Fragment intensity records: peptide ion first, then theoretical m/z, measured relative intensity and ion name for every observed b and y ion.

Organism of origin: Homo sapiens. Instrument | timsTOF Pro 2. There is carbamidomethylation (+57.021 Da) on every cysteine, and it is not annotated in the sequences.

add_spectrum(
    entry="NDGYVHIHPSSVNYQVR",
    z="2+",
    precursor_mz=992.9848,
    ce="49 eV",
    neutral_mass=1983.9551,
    peaks=[(686.289, 100, "b6"), (799.373, 89, "b7"), (865.453, 75, "y7"), (936.432, 58, "b8"), (1049.537, 100, "y9"), (1186.596, 45, "y10")]
)

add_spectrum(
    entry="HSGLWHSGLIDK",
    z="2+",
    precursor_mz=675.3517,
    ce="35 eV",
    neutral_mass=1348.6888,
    peaks=[(225.098, 31, "b2"), (375.224, 38, "y3"), (395.204, 23, "b4"), (488.308, 33, "y4"), (545.329, 60, "y5"), (581.283, 32, "b5"), (632.361, 100, "y6"), (769.420, 28, "y7"), (862.395, 22, "b8"), (955.500, 32, "y8"), (1088.564, 18, "b10"), (1125.605, 42, "y10"), (1203.591, 51, "b11"), (1212.637, 62, "y11")]
)

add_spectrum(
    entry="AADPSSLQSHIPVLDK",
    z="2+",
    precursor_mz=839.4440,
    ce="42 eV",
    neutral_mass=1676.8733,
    peaks=[(375.224, 55, "y3"), (442.193, 67, "b5"), (474.292, 56, "y4"), (571.345, 100, "y5"), (642.309, 55, "b7"), (770.368, 67, "b8"), (821.488, 62, "y7"), (857.400, 38, "b9"), (908.520, 82, "y8"), (994.459, 57, "b10"), (1036.579, 48, "y9"), (1107.543, 91, "b11"), (1149.663, 5, "y10"), (1303.664, 67, "b13"), (1323.727, 50, "y12")]
)

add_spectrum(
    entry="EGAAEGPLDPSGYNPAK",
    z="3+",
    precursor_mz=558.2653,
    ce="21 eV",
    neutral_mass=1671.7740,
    peaks=[(258.108, 42, "b3"), (329.146, 47, "b4"), (649.330, 48, "y6"), (672.825, 92, "y13++"), (708.344, 100, "y14++"), (725.346, 32, "b8")]
)

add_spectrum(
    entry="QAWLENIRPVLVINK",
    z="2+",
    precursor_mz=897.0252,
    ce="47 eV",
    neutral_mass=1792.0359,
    peaks=[(374.240, 100, "y3"), (386.182, 57, "b3"), (473.308, 68, "y4"), (499.266, 57, "b4"), (628.309, 19, "b5"), (782.513, 50, "y7"), (938.615, 69, "y8"), (1051.699, 49, "y9"), (1294.784, 52, "y11"), (1320.742, 99, "b11"), (1419.811, 22, "b12")]
)

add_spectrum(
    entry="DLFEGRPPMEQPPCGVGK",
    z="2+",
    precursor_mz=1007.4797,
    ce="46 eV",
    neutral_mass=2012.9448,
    peaks=[(360.224, 60, "y4"), (617.308, 60, "y6"), (714.360, 82, "y7"), (718.352, 100, "b6"), (1043.498, 49, "b9"), (1172.541, 59, "b10"), (1296.608, 44, "y12"), (1300.599, 55, "b11"), (1654.735, 26, "b14")]
)

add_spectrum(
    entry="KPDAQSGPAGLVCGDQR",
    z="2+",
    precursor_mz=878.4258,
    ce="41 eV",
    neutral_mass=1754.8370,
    peaks=[(412.219, 100, "b4"), (418.204, 70, "y3"), (540.278, 78, "b5"), (627.310, 45, "b6"), (635.257, 61, "y5"), (684.331, 52, "b7"), (734.325, 39, "y6"), (909.442, 39, "b10"), (1072.520, 24, "y10"), (1121.595, 52, "b12"), (1129.542, 7, "y11"), (1216.574, 89, "y12"), (1453.674, 66, "b15")]
)

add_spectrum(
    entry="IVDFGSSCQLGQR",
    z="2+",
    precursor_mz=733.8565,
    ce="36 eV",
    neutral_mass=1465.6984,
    peaks=[(328.187, 40, "b3"), (360.199, 49, "y3"), (473.283, 67, "y4"), (601.342, 51, "y5"), (619.309, 38, "b6"), (761.372, 26, "y6"), (848.404, 44, "y7"), (935.436, 31, "y8"), (992.458, 17, "y9"), (1139.526, 34, "y10"), (1254.553, 100, "y11"), (1353.622, 37, "y12")]
)

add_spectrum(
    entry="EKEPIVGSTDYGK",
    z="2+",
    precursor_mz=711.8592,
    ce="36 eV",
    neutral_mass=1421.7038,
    peaks=[(387.187, 76, "b3"), (484.240, 86, "b4"), (727.326, 94, "y7"), (753.414, 7, "b7"), (826.394, 46, "y8"), (1036.531, 100, "y10"), (1165.573, 60, "y11")]
)

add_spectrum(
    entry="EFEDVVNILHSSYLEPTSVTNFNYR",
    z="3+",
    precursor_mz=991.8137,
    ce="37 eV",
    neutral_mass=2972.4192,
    peaks=[(338.182, 100, "y2"), (452.225, 49, "y3"), (521.188, 42, "b4"), (599.294, 62, "y4"), (599.796, 52, "y10++"), (620.256, 39, "b5"), (664.318, 93, "y11++"), (713.337, 20, "y5"), (767.365, 23, "b13++"), (814.384, 29, "y6"), (823.907, 47, "b14++"), (888.428, 11, "b15++"), (913.453, 41, "y7"), (1000.485, 17, "y8"), (1014.495, 30, "y17++"), (1101.532, 58, "y9"), (1128.058, 32, "y19++"), (1131.052, 54, "b20++"), (1177.592, 30, "y20++"), (1196.595, 31, "b10"), (1198.585, 23, "y10"), (1327.628, 30, "y11"), (1370.659, 28, "b12")]
)

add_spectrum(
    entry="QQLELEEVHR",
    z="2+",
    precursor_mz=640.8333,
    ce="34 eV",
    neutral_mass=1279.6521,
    peaks=[(370.208, 46, "b3"), (499.251, 78, "b4"), (540.289, 95, "y4"), (669.331, 59, "y5"), (782.416, 100, "y6"), (911.458, 92, "y7"), (969.489, 7, "b8"), (1024.542, 35, "y8")]
)

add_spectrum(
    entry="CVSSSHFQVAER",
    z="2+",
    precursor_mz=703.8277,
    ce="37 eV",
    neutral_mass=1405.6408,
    peaks=[(375.199, 88, "y3"), (602.326, 58, "y5"), (658.261, 67, "b6"), (749.394, 100, "y6"), (886.453, 69, "y7"), (973.485, 73, "y8"), (1060.517, 71, "y9"), (1147.549, 100, "y10")]
)